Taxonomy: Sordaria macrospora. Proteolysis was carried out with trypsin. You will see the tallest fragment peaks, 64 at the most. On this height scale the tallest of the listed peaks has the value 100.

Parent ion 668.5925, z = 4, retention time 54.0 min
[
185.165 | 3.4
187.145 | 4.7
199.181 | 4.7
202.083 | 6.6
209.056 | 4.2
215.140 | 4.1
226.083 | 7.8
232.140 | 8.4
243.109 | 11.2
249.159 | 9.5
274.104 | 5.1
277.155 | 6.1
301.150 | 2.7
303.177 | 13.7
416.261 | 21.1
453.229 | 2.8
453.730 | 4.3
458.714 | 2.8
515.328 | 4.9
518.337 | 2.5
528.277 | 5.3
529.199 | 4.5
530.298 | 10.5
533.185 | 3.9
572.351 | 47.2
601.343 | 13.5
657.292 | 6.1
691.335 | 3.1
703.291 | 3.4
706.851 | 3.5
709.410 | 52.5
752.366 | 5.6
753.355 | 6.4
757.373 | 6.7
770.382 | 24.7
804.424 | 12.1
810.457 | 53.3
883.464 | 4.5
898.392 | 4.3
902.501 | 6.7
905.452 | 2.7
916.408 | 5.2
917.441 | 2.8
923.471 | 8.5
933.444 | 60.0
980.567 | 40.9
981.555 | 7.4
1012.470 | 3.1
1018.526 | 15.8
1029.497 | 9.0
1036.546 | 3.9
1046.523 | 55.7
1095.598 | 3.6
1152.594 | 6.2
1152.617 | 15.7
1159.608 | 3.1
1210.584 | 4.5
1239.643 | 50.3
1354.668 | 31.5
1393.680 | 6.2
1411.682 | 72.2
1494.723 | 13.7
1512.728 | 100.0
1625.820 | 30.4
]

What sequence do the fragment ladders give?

The precursor sits at m/z 668.5925 with charge 4+, so the neutral mass is 2670.341 Da.

y series (read from the C-terminus; start 19.018, water plus a proton):
y2 232.140: +213.122 = a gap (could be G + R, or N + V, in either order)
y3 303.177: +71.037 = A
y4 416.261: +113.084 = L/I
y5 515.328: +99.067 = V
y6 572.351: +57.023 = G
y7 709.410: +137.059 = H
y8 810.457: +101.047 = T
y10 980.567: +170.110 = a gap (could be A + V, or G + L/I, in either order)
y11 1095.598: +115.031 = D
y12 1152.617: +57.019 = G
y13 1239.643: +87.026 = S
y14 1354.668: +115.025 = D
y15 1411.682: +57.014 = G
y16 1512.728: +101.046 = T
y17 1625.820: +113.092 = L/I
From the last y ion to the whole peptide (MH+): 1045.53 = a gap of unknown composition

b ions read from the N-terminal end; the starting point is a proton (1.007):
b2 243.109: +242.102 = a gap (could be N + Q, in either order)
b? 529.199: +286.090 = a gap of unknown composition
b? 657.292: +128.093 = K
b? 770.382: +113.090 = L/I
b? 933.444: +163.062 = Y
b? 1046.523: +113.079 = L/I
b? 1159.608: +113.085 = L/I

Putting the steps together: [gap 242.102][gap 286.090]KLYLLTGDSGD[gap 170.110]THGVLA[gap 213.122]. This is not a full sequence. L is written for L/I.

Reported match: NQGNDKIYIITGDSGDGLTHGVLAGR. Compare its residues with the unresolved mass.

The gap of 242.102 is NQ, calculated 242.102.
The gap of 286.090 is GND, calculated 286.091.
The gap of 170.110 is GL, calculated 170.106.
The gap of 213.122 is GR, calculated 213.123.
The whole peptide comes to 2670.336 Da, against 2670.341 measured.

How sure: confident
Fragment assignments: y16 (1512.728); y15 (1411.682); b8 (933.444); b9 (1046.523); y8 (810.457); y7 (709.410); y13 (1239.643); y6 (572.351); y10 (980.567); y14 (1354.668); y17 (1625.820); b7 (770.382); y4 (416.261); a9 (1018.526); y12 (1152.617); y3 (303.177); y16-18 (1494.723); b2 (243.109); IY-28 internal (249.159); b9-17 (1029.497); y2 (232.140); b2-17 (226.083); b7-17 (753.355); y15-18 (1393.680); IY internal (277.155); b6 (657.292); b7-18 (752.366); b8-17 (916.408); TGD internal (274.104); y5 (515.328); IT-28 internal (187.145); b5 (529.199); IT internal (215.140); y11 (1095.598); b10 (1159.608); b8-17^2+ (458.714); a8 (905.452); KIYI internal (518.337)